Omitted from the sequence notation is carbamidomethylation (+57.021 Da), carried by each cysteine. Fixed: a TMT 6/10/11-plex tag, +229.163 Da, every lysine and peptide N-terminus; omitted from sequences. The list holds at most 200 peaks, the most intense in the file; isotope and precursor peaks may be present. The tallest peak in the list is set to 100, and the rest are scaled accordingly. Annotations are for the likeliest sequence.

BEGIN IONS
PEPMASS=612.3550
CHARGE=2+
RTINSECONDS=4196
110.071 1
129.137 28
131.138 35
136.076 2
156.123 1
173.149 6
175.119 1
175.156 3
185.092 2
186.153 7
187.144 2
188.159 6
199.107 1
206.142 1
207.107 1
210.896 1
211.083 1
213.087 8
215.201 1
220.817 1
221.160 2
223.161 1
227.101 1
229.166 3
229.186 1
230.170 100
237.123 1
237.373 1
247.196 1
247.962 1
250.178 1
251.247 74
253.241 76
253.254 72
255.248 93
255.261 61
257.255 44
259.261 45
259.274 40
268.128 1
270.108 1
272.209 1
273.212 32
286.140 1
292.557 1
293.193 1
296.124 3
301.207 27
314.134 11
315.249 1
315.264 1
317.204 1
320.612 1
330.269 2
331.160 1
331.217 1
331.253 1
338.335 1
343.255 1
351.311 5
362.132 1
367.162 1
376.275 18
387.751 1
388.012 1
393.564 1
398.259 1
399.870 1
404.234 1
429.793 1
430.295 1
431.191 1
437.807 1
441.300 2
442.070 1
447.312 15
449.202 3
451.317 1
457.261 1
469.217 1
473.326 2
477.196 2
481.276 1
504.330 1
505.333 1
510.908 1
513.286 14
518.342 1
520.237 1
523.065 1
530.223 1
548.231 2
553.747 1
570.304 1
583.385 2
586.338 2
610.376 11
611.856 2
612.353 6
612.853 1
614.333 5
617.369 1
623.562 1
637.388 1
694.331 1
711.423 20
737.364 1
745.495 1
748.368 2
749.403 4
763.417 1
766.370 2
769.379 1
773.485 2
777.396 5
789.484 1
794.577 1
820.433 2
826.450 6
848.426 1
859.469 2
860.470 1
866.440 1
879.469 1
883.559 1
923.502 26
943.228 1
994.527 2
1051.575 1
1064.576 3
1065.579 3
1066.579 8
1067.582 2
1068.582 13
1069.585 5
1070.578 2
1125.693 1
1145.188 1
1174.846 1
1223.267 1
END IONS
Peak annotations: 129.137: tag reporter; 131.138: tag reporter; 136.076: Y immonium; 230.170: whole tag; 273.212: a1; 301.207: b1; 376.275: y1; 398.259: b2; 447.312: y2; 513.286: b3; 586.338: a4; 610.376: y3; 612.353: precursor++; 612.853: precursor++ 13C; 614.333: b4; 711.423: y4; 749.403: a5; 777.396: b5; 820.433: a6; 826.450: y5; 848.426: b6; 923.502: y6
Candidate: APDTYAK (99%)
PTMs: only the fixed ones
Molecular formula: C50[13C]8H92N10[15N]2O16
Theoretical neutral mass: 1222.6963 Da
Precursor error: -0.7 ppm
Intensity explained: 34%
Backbone bonds with an ion: 6 of 6
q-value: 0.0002
Precursor neutral mass: 1222.695 Da

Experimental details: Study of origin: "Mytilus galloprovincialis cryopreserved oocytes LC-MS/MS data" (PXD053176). Source organism: Mytilus galloprovincialis. The sample: material: oocytes; multiplexed conditions: seawater control, DMSO 1.5 M, ethylene glycol 1.5 M, each cryoprotectant with flash freezing or monitored slow freezing; fraction: 3. Proteins were proteolysed with trypsin. The measurements were made on LTQ Orbitrap Elite.